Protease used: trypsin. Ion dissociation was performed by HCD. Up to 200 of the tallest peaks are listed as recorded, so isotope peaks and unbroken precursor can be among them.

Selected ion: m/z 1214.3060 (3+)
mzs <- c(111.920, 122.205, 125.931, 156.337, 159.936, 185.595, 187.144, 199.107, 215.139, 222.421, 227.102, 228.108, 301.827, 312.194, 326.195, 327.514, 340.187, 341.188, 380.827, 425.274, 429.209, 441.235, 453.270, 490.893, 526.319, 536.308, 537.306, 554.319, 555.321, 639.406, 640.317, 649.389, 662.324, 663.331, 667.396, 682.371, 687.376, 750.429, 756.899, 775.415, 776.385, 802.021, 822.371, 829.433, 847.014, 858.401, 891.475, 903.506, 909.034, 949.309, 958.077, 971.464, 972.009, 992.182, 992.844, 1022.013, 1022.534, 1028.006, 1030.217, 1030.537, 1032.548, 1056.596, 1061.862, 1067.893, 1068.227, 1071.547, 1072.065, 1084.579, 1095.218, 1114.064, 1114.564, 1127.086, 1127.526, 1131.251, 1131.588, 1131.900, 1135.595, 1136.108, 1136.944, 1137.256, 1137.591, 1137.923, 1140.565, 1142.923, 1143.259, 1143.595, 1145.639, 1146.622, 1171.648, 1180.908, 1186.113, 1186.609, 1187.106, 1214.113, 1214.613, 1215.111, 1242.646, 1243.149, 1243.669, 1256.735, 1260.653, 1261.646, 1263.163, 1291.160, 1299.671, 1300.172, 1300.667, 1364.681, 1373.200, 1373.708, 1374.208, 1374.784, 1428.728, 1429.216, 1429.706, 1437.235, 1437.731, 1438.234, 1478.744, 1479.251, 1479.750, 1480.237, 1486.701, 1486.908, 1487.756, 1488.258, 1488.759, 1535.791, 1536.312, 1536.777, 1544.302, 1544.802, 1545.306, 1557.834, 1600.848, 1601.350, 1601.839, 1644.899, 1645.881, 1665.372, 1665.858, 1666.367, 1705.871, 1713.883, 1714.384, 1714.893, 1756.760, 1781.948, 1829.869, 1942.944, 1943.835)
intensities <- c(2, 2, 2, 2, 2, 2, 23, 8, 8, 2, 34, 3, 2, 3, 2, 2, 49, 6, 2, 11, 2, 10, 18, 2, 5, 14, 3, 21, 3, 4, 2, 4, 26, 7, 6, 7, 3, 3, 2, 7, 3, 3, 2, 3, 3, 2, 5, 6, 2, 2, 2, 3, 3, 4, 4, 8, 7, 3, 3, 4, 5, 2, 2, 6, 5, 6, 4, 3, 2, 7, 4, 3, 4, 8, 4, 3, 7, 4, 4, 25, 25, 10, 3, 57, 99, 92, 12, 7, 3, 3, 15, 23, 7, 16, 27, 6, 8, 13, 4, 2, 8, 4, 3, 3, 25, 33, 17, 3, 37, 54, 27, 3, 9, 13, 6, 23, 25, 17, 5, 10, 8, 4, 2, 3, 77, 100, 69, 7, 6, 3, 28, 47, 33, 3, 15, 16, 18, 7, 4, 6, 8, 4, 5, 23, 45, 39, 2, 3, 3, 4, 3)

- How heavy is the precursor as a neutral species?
  It is 3639.896 Da, since (m/z − 1.00728) × 3 gives that value.

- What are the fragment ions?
  1488.26 is y25++ 13C; 1143.26 is y29+++ 13C; 1143.60 is y29+++ 13C2; 1487.76 is y25++; 1488.76 is y25++ 13C2; 1142.92 is y29+++; 1373.71 is y23++ 13C; 340.19 is internal LPE; 1544.80 is y26++ 13C; 1714.38 is y29++ 13C; 1714.89 is y29++ 13C2; 1373.20 is y23++; 227.10 is internal PE; 1545.31 is y26++ 13C2; 1300.17 is y22++ 13C; 1544.30 is y26++; 1374.21 is y23++ 13C2; 662.32 is y5; 1437.73 is y24++ 13C; 1299.67 is y22++; 1713.88 is y29++; 1437.24 is y24++; 1186.61 is y20++ 13C; 187.14 is a2; 554.32 is b5; 1601.84 is y27++ 13C2; 453.27 is internal LPEL; 1438.23 is y24++ 13C2; 1300.67 is y22++ 13C2; 1601.35 is y27++ 13C; 1600.85 is y27++; 1186.11 is y20++; 536.31 is b5-H2O; 1243.15 is y21++ 13C; 1145.64 is y9; 441.24 is b4; 1479.25 is y25-H2O++ 13C; 1428.73 is y24-NH3++; 1260.65 is y10; 1022.01 is y17++; 1242.65 is y21++; 215.14 is b2; 1479.75 is y25-H2O++ 13C2; 199.11 is internal PE-CO; 1644.90 is y14; 1187.11 is y20++ 13C2; 775.42 is y6; 1135.60 is y19++; 663.33 is y5 13C; 1535.79 is y26-NH3++; 903.51 is y7; 1071.55 is y18++; 667.40 is b6; 1665.37 is y28++; 341.19 is internal LPE 13C; 1478.74 is y25-H2O++; 1032.55 is y8; 891.48 is y15++; 649.39 is b6-H2O; 1261.65 is y10 13C; 639.41 is a6; 1364.68 is y23-NH3++; 1127.09 is y19-NH3++; 555.32 is b5 13C; 687.38 is y11++; 1557.83 is y13; 750.43 is b7-H2O; 312.19 is b3; 228.11 is internal PE 13C; 1291.16 is y22-NH3++; 1781.95 is y15

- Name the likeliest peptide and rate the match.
  TLPELITQFNLTQVTC[Carbamidomethyl]HSALLDLEKLPEFNR
ID confidence: 0.99